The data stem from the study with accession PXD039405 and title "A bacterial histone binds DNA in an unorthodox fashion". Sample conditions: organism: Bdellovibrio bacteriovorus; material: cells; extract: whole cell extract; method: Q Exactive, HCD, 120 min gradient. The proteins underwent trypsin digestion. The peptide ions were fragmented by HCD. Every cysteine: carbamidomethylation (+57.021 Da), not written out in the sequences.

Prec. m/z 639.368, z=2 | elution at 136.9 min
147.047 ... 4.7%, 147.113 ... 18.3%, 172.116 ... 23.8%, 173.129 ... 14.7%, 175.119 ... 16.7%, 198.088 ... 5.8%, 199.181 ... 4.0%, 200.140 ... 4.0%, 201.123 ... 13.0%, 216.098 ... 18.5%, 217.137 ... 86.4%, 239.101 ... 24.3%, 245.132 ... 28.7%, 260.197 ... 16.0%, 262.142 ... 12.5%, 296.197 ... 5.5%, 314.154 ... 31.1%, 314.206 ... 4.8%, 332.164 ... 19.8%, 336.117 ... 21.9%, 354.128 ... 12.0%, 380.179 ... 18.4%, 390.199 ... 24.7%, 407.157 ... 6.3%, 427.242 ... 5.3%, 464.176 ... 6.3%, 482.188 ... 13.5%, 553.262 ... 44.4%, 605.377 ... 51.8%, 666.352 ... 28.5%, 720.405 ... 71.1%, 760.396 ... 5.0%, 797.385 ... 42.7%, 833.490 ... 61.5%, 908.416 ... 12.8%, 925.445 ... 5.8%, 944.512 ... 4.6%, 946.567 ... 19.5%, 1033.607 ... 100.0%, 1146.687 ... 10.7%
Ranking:
1) MLSLIDAFIVR: confident, 99%
Modifications: none; Elemental formula: C59H100N14O15S; Share of listed intensity explained: 59%; Bonds covered: 7 of 10; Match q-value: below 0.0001; Neutral mass: 1276.721 Da; Residues whose order the peaks leave open: A7-V10
Ions assigned: 173.13 internal-LS-28, 175.12 y1, 201.12 internal-LS, 217.14 a2, 245.13 b2, 296.20 internal-LSL-18, 314.15 b3-18, 314.21 internal-LSL, 332.16 b3, 427.24 b4-18, 605.38 y5, 720.41 y6, 833.49 y7, 946.57 y8, 1033.61 y9, 1146.69 y10